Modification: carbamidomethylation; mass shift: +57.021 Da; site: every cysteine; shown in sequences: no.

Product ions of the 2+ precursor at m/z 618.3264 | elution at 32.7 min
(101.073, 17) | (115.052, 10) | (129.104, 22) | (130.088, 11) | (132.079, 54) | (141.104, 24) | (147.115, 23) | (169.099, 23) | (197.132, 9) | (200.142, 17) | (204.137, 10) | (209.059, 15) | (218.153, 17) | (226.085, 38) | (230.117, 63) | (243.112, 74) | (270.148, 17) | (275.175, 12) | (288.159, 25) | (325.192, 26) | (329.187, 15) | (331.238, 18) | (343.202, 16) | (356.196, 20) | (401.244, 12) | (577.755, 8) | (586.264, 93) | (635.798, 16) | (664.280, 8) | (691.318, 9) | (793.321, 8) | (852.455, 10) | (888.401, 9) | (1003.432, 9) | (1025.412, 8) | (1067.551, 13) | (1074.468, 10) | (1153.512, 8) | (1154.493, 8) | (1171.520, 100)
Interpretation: PASQTETFVAGK (90%)
Theoretical neutral mass: 1234.6194 Da
Precursor mass error: +15.3 ppm
Bond coverage: 5 of 11
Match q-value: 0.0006
Organism: Carnobacterium divergens
Peptide ends: one end was not made by the enzyme
Stretches of unproven order: P1-A2, S3-Q4, T5-V9
Marked peaks:
(101.073, 17) (imm Q) | (115.052, 10) (unassigned) | (129.104, 22) (y1-H2O) | (130.088, 11) (y1-NH3) | (132.079, 54) (unassigned) | (141.104, 24) (a2) | (147.115, 23) (y1) | (169.099, 23) (b2) | (197.132, 9) (unassigned) | (200.142, 17) (unassigned) | (204.137, 10) (y2) | (209.059, 15) (unassigned) | (218.153, 17) (unassigned) | (226.085, 38) (unassigned) | (230.117, 63) (unassigned) | (243.112, 74) (unassigned) | (270.148, 17) (unassigned) | (275.175, 12) (y3) | (288.159, 25) (unassigned) | (325.192, 26) (unassigned) | (329.187, 15) (unassigned) | (331.238, 18) (unassigned) | (343.202, 16) (unassigned) | (356.196, 20) (unassigned) | (401.244, 12) (unassigned) | (577.755, 8) (unassigned) | (586.264, 93) (unassigned) | (635.798, 16) (unassigned) | (664.280, 8) (unassigned) | (691.318, 9) (unassigned) | (793.321, 8) (unassigned) | (852.455, 10) (y8) | (888.401, 9) (unassigned) | (1003.432, 9) (unassigned) | (1025.412, 8) (unassigned) | (1067.551, 13) (y10) | (1074.468, 10) (unassigned) | (1153.512, 8) (unassigned) | (1154.493, 8) (unassigned) | (1171.520, 100) (unassigned)

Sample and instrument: Experimental condition: material: bacterial cells; medium: meat simulation medium; time: exponential growth phase. Digestion: trypsin. For these measurements the instrument was Q Exactive HF-X and fragmentation was done by HCD.